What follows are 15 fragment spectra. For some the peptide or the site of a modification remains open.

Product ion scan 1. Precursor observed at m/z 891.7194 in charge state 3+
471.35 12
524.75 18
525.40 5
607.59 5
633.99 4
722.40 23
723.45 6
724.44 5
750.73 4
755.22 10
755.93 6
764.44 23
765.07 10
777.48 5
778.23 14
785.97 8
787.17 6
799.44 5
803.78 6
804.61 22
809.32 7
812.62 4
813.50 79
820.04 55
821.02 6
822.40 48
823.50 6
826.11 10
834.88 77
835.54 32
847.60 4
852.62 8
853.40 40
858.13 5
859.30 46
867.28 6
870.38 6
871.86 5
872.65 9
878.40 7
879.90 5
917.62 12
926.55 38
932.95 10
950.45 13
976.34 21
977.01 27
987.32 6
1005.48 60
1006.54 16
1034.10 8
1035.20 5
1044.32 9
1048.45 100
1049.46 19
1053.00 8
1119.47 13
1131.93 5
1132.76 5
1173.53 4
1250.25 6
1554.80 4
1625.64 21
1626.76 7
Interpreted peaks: 471.35 is y5, 822.40 is y8 +PSS[Phospho], 1048.45 is y10 +PE, 524.75 is y10++, 1119.47 is y11 +A, 633.99 is y12++ +F, 750.73 is y14++ +SM[Oxidation], 834.88 is y16++ +PA, 932.95 is y18++ +PV, 976.34 is y19++ +S, 1034.10 is y20++ +D, 1131.93 is y22++ +PV, 722.40 is b6, 809.32 is b7 +S, 1005.48 is b9 +PV, 1173.53 is b11 +PA, 1554.80 is b14 +SM[Oxidation]F, 1625.64 is b15 +A, 813.50 is b15++, 926.55 is b17++ +PE, 1250.25 is b24++, 950.45 is y10-H3PO4, 785.97 is y16-H3PO4++, 826.11 is y16-H2O++, 764.44 is b15-H3PO4++, 804.61 is b15-H2O++, 917.62 is b17-H2O++, 1053.00 is b20-H3PO4++, 878.40 is a8, 859.30 is precursor-H3PO4+++, 723.45 is b6 13C, 823.50 is y8 13C, 1006.54 is b9 13C, 1049.46 is y10 13C, 1626.76 is b15 13C
First choice: SRS[Phospho]PVDSPVPASM[Oxidation]FAPEPSS[Phospho]PGAAR
Estimated confidence: 75%
Also possible: SRS[Phospho]PVDSPVPASM[Oxidation]FAPEPS[Phospho]SPGAAR (prob. 15%)
Protein match: GTP-binding protein 1 (Gtpbp1, O08582)

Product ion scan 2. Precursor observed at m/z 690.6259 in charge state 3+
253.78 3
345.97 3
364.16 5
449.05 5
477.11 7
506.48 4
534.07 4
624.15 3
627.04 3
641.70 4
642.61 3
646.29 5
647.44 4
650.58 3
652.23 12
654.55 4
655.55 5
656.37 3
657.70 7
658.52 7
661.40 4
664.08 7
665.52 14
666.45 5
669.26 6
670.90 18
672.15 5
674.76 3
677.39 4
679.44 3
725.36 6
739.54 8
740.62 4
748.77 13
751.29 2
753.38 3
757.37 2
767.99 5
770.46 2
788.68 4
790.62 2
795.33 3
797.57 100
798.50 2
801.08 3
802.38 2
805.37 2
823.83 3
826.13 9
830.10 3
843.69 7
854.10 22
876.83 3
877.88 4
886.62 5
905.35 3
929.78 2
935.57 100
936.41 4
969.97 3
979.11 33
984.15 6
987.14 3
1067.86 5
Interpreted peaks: 770.46 is y6, 748.77 is y12++, 797.57 is y13++ +P, 854.10 is y14++ +I, 935.57 is y15++ +Y, 979.11 is y16++ +S, 364.16 is b3 +ISY
First choice: ISYIPDEEVSS[Phospho]PS[Phospho]PPHR
Estimated confidence: 65%
Also possible: ISYIPDEEVS[Phospho]SPS[Phospho]PPHR (prob. 25%)
Protein match: Insulin-like growth factor 2 mRNA-binding protein 2 (Igf2bp2, Q5SF07)

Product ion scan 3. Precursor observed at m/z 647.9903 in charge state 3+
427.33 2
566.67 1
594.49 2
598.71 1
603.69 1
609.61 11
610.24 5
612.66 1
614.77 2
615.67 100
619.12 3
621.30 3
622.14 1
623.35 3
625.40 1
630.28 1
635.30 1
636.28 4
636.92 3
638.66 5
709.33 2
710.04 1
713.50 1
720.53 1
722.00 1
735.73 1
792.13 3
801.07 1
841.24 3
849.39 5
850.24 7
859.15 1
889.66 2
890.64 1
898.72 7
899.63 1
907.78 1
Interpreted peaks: 709.33 is y12++, 850.24 is y14++ +NS[Phospho], 898.72 is b15++, 427.33 is b4-H3PO4, 614.77 is b11-H3PO4++, 792.13 is b14-H3PO4++, 849.39 is b15-H3PO4++, 615.67 is precursor-H3PO4+++
First choice: RSNS[Phospho]QSYIGRPIQLDK
Estimated confidence: 45%
Also possible: RS[Phospho]NSQSYIGRPIQLDK (prob. 25%); RSNSQS[Phospho]YIGRPIQLDK (prob. 25%)
Protein match: Serine/threonine-protein kinase D1 (Prkd1, Q62101)

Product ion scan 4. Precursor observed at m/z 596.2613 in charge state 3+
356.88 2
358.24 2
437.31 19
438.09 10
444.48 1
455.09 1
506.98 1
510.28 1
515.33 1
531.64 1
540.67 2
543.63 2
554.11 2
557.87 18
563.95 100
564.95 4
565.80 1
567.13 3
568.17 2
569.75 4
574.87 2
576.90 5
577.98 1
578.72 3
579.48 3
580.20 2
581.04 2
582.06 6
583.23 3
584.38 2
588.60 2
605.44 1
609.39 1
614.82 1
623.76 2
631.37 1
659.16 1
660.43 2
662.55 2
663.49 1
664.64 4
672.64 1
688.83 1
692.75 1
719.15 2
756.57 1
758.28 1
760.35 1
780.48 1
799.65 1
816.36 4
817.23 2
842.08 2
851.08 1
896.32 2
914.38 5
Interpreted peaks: 914.38 is b8, 437.31 is y7++ or b9-H3PO4++, 563.95 is precursor-H3PO4+++
First choice: ARTDS[Phospho]TSDGRPAWMR
Estimated confidence: 55%
Also possible: ARTDSTS[Phospho]DGRPAWMR (prob. 25%); ARTDST[Phospho]SDGRPAWMR (prob. 15%); ART[Phospho]DSTSDGRPAWMR (prob. 5%)
Protein match: Cytoplasmic dynein 1 heavy chain 1 (Dync1h1, Q9JHU4)

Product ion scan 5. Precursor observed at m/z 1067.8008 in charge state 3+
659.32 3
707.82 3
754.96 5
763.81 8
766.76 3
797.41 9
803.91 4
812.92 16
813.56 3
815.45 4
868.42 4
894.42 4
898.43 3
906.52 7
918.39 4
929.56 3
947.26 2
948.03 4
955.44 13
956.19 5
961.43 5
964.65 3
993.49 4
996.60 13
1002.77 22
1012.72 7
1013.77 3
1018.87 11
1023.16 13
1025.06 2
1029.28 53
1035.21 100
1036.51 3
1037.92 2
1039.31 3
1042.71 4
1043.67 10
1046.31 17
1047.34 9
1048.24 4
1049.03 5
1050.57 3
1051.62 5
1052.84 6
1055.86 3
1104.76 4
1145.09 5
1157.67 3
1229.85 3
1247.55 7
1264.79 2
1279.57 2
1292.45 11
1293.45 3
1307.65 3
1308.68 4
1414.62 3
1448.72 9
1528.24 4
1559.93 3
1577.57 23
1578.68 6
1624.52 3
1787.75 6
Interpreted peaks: 797.41 is y7, 1051.62 is y9 +SS[Phospho], 1247.55 is y11 +PV, 1414.62 is y12 +S[Phospho], 812.92 is y14++ +PI, 955.44 is y17++ +GVE, 993.49 is b10, 1292.45 is b13 +SPD, 1448.72 is b15 +GV, 1577.57 is b16 +E, 1787.75 is b18 +PI, 894.42 is b18++, 1528.24 is b29++, 763.81 is y14-H3PO4++, 906.52 is y17-H3PO4++, 1035.21 is precursor-H3PO4+++, 1293.45 is b13 13C, 1578.68 is b16 13C
First choice: SLGYHSGAGYSPDGVEPIS[Phospho]PVSS[Phospho]PSLTHDK
Estimated confidence: 75%
Also possible: SLGYHSGAGYSPDGVEPIS[Phospho]PVS[Phospho]SPSLTHDK (prob. 5%)

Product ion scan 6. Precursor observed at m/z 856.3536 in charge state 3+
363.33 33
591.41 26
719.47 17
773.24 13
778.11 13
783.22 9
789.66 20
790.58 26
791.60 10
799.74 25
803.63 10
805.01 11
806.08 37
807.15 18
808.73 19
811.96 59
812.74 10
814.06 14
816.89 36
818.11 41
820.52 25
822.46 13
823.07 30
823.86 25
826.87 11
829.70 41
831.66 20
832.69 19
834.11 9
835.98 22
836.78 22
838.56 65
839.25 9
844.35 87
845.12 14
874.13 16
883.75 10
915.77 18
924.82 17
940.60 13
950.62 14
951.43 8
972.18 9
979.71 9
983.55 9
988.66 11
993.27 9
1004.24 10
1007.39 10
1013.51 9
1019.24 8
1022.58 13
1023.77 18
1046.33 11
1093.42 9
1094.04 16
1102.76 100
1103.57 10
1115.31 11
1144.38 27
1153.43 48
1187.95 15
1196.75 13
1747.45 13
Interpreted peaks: 363.33 is y3 +TSR, 591.41 is y5 +DL, 719.47 is y6 +Q, 820.52 is y7 +T, 1022.58 is y9 +AM, 783.22 is b7, 1115.31 is b10 +C[Carbamidomethyl]TA, 773.24 is b14++, 808.73 is b15++ +A, 924.82 is b17++ +MT, 1046.33 is b19++ +QD, 1102.76 is b20++ +L, 1153.43 is b21++ +T, 1094.04 is b20-H2O++
First choice: QATS[Phospho]PFAC[Carbamidomethyl]TADGEEAMTQDLTSR
Estimated confidence: 75%
Also possible: QAT[Phospho]SPFAC[Carbamidomethyl]TADGEEAMTQDLTSR (prob. 10%)
Protein match: Transcription factor SOX-6 (Sox6, P40645)

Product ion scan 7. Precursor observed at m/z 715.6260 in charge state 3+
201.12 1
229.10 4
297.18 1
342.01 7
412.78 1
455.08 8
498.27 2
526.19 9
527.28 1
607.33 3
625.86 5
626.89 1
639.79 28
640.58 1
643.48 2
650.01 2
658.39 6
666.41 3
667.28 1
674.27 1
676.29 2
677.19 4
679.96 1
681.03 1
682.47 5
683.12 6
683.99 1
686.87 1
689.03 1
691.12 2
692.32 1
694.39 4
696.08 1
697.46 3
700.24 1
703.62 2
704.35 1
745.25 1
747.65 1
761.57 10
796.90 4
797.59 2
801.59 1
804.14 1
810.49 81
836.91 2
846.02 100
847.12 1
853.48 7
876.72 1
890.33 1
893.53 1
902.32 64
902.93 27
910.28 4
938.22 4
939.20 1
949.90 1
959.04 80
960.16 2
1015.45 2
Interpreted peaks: 697.46 is y12++, 761.57 is y13++ +E, 810.49 is y14++ +P, 846.02 is y15++ +A, 902.32 is y16++ +L, 959.04 is y17++ +I, 639.79 is y17+++, 229.10 is b2 +DI, 342.01 is b3 +I, 455.08 is b4 +L, 526.19 is b5 +A, 796.90 is y15-H3PO4++, 853.48 is y16-H3PO4++, 676.29 is b13-H3PO4++, 527.28 is b5 13C
First choice: DIILAPESC[Carbamidomethyl]EGS[Phospho]PSSAHS[Phospho]K
Estimated confidence: 35%
Also possible: DIILAPESC[Carbamidomethyl]EGS[Phospho]PSS[Phospho]AHSK (prob. 20%); DIILAPESC[Carbamidomethyl]EGS[Phospho]PS[Phospho]SAHSK (prob. 20%); DIILAPES[Phospho]C[Carbamidomethyl]EGSPSSAHS[Phospho]K (prob. 5%)

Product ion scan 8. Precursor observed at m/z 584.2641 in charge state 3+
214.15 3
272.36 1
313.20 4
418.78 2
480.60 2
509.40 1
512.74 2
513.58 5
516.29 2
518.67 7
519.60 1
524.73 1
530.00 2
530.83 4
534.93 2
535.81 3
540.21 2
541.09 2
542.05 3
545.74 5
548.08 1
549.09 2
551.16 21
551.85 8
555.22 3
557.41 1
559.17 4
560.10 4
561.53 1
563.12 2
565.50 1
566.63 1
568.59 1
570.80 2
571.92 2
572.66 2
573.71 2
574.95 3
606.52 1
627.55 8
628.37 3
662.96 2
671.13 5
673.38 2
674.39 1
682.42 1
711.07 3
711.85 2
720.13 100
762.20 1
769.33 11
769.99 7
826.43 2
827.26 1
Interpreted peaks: 720.13 is y12++, 769.33 is y13++ +V, 826.43 is y14++ +N, 551.16 is y14+++, 214.15 is b2 +VN, 313.20 is b3 +V
First choice: VNVPEESRNGETS[Phospho]PR
Estimated confidence: 85%
Also possible: VNVPEESRNGET[Phospho]SPR (prob. 10%)
Matched intensity: 54%; Bonds covered: 3 of 14; Protein match: Gamma-adducin (Add3, Q9QYB5)

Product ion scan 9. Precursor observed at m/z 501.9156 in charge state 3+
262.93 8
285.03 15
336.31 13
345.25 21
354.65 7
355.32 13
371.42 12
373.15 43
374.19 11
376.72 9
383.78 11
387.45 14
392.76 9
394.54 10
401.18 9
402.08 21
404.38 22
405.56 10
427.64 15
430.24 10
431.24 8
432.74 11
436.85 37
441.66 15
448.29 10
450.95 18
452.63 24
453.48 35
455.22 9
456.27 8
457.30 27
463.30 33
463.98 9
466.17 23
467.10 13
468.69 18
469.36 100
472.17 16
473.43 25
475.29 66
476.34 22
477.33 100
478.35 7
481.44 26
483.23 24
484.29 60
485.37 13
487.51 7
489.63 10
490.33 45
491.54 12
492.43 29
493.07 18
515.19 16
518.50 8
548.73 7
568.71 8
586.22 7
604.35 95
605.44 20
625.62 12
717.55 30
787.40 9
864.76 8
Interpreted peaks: 404.38 is y3 +QTR, 475.29 is y4 +A, 604.35 is y5 +E, 717.55 is y6 +L, 864.76 is y7 +F, 473.43 is b4, 787.40 is b6 +S[Phospho]F, 394.54 is b6++, 450.95 is b7++ +L, 625.62 is y11-H3PO4++, 355.32 is b3-NH3, 402.08 is b7-H3PO4++, 469.36 is precursor-H3PO4+++, 476.34 is y4 13C, 605.44 is y5 13C
First choice: RKSTS[Phospho]FLEAQTR
Estimated confidence: 60%
Also possible: RKS[Phospho]TSFLEAQTR (prob. 35%); RKST[Phospho]SFLEAQTR (prob. 5%)

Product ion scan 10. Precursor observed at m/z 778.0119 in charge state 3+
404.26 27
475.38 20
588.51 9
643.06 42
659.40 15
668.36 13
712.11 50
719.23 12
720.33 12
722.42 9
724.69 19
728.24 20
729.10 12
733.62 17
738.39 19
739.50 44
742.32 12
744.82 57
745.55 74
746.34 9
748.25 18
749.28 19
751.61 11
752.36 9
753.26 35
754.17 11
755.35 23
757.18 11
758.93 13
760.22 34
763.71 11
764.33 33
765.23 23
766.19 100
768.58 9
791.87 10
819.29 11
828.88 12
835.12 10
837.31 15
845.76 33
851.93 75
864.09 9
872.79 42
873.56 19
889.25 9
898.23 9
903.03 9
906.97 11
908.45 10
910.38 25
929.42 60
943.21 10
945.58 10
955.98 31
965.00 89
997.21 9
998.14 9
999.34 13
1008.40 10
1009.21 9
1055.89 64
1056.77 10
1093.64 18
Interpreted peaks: 404.26 is y4, 475.38 is y5 +A, 588.51 is y6 +L, 659.40 is y7 +A, 945.58 is y10 +SAQ, 668.36 is y14++, 712.11 is y15++ +S, 768.58 is y16++ +L, 845.76 is y18++ +PG, 903.03 is y19++ +D, 643.06 is b6, 910.38 is b9 +PGL, 837.31 is b17++, 872.79 is b18++ +A, 929.42 is b19++ +L, 965.00 is b20++ +A, 1008.40 is b21++ +S, 1093.64 is b23++ +LG, 764.33 is b16-H2O++, 955.98 is b20-H2O++, 745.55 is precursor-H3PO4+++
First choice: TS[Phospho]GSDDPGLSSSTDSAQALASLGK
Estimated confidence: 40%
Also possible: TSGS[Phospho]DDPGLSSSTDSAQALASLGK (prob. 35%); T[Phospho]SGSDDPGLSSSTDSAQALASLGK (prob. 15%)
Protein match: EH domain-binding protein 1 (Ehbp1, Q69ZW3)

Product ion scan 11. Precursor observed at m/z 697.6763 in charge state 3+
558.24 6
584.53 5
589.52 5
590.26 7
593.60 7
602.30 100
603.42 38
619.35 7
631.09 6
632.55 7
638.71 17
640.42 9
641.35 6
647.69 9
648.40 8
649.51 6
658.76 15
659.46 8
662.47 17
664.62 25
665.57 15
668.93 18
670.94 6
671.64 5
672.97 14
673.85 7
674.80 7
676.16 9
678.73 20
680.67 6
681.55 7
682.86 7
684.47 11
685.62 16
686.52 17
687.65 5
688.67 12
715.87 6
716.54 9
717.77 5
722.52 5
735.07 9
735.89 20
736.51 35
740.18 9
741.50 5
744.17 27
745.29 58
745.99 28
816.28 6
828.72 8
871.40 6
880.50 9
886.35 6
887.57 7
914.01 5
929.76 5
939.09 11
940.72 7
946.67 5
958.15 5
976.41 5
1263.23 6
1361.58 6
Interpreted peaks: 602.30 is y6, 558.24 is y11++, 735.89 is y15++, 976.41 is b9, 638.71 is b12++ +GLE, 688.67 is b13++ +T, 745.29 is b14++ +I, 589.52 is b12-H3PO4++, 736.51 is b14-H2O++, 603.42 is y6 13C
First choice: KNPS[Phospho]DPSVAGLETIPTATGR
Estimated confidence: 60%
Also possible: KNPSDPS[Phospho]VAGLETIPTATGR (prob. 30%)
Protein match: Delta(14)-sterol reductase TM7SF2 (Tm7sf2, Q71KT5)

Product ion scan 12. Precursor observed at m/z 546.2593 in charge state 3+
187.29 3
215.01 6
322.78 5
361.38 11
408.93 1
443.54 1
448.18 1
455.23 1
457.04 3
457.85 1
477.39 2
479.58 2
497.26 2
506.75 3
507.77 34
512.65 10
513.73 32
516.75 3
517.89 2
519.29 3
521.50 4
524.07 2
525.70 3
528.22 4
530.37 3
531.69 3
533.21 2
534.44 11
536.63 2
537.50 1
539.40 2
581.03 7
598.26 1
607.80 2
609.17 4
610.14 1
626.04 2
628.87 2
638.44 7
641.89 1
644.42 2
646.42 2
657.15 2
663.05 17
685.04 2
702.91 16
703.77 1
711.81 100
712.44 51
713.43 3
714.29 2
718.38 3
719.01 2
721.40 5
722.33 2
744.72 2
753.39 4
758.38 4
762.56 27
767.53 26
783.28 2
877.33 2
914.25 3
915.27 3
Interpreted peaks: 644.42 is y6, 581.03 is y10++, 638.44 is y11++ +D, 711.81 is y12++ +F, 762.56 is y13++ +T, 215.01 is b2 +LT, 663.05 is y12-H3PO4++, 702.91 is y12-H2O++, 513.73 is precursor-H3PO4+++
First choice: LTFDTTFS[Phospho]PNTGKK
Estimated confidence: 85%
Also possible: LTFDTT[Phospho]FSPNTGKK (prob. 5%); LTFDT[Phospho]TFSPNTGKK (prob. 5%)
Matched intensity: 45%; Bonds covered: 5 of 13; Protein match: Non-selective voltage-gated ion channel VDAC2 (Vdac2, Q60930)

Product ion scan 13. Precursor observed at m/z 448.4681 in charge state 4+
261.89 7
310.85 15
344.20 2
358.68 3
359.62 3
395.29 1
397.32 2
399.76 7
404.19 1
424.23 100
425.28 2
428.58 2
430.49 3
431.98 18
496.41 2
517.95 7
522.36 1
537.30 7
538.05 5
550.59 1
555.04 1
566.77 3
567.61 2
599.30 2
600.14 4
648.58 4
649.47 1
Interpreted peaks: 496.41 is y4, 431.98 is y7++ +GFY, 537.30 is y9++ +PL, 566.77 is b9++, 310.85 is b5-H3PO4++, 517.95 is b9-H3PO4++, 599.30 is b10-H3PO4++, 424.23 is precursor-H3PO4++++
First choice: ARS[Phospho]RS[Phospho]PLGFYVHLK
Estimated confidence: 98%
Matched intensity: 75%; Bonds covered: 4 of 13

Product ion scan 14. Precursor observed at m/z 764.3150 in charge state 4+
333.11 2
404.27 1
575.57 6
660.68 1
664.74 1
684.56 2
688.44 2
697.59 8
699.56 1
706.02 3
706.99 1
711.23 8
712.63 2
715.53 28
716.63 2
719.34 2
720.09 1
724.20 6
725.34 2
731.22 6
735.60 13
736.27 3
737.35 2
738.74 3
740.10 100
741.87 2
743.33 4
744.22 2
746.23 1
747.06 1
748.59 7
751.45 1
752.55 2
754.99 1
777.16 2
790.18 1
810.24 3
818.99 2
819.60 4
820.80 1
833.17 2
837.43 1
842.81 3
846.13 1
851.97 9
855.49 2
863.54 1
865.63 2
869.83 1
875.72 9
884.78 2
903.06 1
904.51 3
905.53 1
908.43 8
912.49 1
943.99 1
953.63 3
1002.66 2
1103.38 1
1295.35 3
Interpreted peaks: 575.57 is y10++, 865.63 is y22+++, 908.43 is y24+++ +AG, 953.63 is b17++, 851.97 is y23-H3PO4+++, 875.72 is y24-H3PO4+++, 711.23 is b7-H2O, 904.51 is b17-H3PO4++, 740.10 is precursor-H3PO4++++
First choice: M[Oxidation]GQAGS[Phospho]TIS[Phospho]NSHAQPFDFPDDSQNAKK
Estimated confidence: 25%
Also possible: M[Oxidation]GQAGS[Phospho]TISNS[Phospho]HAQPFDFPDDSQNAKK (prob. 25%); M[Oxidation]GQAGSTIS[Phospho]NS[Phospho]HAQPFDFPDDSQNAKK (prob. 10%); M[Oxidation]GQAGST[Phospho]IS[Phospho]NSHAQPFDFPDDSQNAKK (prob. 5%)

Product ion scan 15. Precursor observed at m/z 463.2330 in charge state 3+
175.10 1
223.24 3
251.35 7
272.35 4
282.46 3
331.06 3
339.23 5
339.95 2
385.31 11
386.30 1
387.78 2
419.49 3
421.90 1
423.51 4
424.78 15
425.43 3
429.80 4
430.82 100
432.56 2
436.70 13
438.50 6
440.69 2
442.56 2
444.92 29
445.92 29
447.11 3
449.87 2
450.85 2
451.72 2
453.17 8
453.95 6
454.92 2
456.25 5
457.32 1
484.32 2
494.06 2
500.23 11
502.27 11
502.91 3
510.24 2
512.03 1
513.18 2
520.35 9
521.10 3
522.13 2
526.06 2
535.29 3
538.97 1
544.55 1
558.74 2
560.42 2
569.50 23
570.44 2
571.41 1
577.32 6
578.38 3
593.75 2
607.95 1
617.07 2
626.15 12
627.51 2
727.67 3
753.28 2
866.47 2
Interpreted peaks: 272.35 is y2 +PR, 385.31 is y3 +I, 500.23 is y4 +D, 727.67 is y6 +NI, 569.50 is y9++ +SRS[Phospho], 626.15 is y10++ +L, 251.35 is b2 +HL, 444.92 is b7++, 502.27 is b8++ +D, 520.35 is y9-H3PO4++, 282.46 is b5-H3PO4++, 339.23 is b6-H3PO4++, 223.24 is a2, 430.82 is precursor-H3PO4+++, 386.30 is y3 13C
First choice: HLSRS[Phospho]NIDIPR
Estimated confidence: 80%
Also possible: HLS[Phospho]RSNIDIPR (prob. 20%)
Protein match: Membrane-associated phosphatidylinositol transfer protein 2 (Pitpnm2, Q6ZPQ6)

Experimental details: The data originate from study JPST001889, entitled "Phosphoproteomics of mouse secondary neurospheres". The sample is from Mus musculus. The study asks whether chitinase-like protein 3 (CHIL3), secreted by endothelial colony-forming cells, acts as a niche factor for neural stem cells. Mouse secondary neurospheres were cultured with recombinant CHIL3 or with control medium plus FGF-2 and EGF for 3 or 7 days, and their phosphoproteomes were compared by label-free nanoLC-MS/MS. Protease used: trypsin. Data acquired on LTQ Orbitrap. Fragment m/z values are accurate only to about 0.5.